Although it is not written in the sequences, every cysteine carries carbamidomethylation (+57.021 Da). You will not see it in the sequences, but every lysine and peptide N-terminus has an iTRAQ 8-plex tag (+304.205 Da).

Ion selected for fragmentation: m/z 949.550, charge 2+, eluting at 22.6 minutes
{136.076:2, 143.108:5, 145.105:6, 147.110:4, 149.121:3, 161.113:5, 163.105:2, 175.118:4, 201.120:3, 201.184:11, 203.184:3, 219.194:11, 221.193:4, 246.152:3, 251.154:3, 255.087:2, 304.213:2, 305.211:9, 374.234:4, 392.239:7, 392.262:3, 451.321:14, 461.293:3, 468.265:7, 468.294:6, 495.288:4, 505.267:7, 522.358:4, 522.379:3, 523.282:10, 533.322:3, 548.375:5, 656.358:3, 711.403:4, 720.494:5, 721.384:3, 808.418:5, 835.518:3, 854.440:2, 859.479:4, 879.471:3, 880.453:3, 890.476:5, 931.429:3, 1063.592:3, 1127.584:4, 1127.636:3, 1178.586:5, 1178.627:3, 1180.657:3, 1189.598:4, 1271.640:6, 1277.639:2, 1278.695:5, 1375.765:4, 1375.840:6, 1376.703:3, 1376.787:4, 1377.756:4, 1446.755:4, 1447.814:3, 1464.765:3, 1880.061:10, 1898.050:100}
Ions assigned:
451.321	y1
522.358	y2
720.494	y4
835.518	y5
392.239	b1
523.282	b2
721.384	b4
808.418	b5
879.471	b6
1063.592	b8
1178.586	b9
505.267	b2-H2O
495.288	a2
305.211	cleaved tag
Match: SMPTSAALDVVAK (0.99)
Theoretical neutral mass: 1897.0804 Da
Bond coverage: 9 of 12
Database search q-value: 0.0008
Species: Arachis hypogaea
Residues the ladder does not order: P3-T4, A7-L8

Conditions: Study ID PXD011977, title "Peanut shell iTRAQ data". The analysed material came from Arachis hypogaea. Experimental condition: run type: fraction series; material: shell; extract: high-pH reversed-phase peptide fraction; itraq channels: mixed treatment conditions. The protein sample was treated with trypsin for digestion. The instrument was TripleTOF 5600.